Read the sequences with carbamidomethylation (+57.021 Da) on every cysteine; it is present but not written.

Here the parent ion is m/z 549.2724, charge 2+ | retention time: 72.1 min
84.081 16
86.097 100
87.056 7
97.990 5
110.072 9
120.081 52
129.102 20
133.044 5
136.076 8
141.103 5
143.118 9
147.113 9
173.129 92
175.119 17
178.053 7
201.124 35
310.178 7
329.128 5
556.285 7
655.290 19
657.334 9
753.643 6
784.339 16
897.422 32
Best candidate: SIIESEEYK
Posterior probability: 99%
Other candidates: -
Mods: none
Mass error: +1.3 ppm
Bonds covered: 5 of 8
Species: Caenorhabditis elegans
Fragment ions:
imm K-NH3: 84.081
imm L/I: 86.097
y1-H2O: 129.102
imm Y: 136.076
y1: 147.113
a2: 173.129
b2: 201.124
y2: 310.178
y5: 655.290
y6: 784.339
y7: 897.422

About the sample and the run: Sampled organism(s): Caenorhabditis elegans. Digestion protease: trypsin. These are HCD spectra acquired on Q Exactive HF.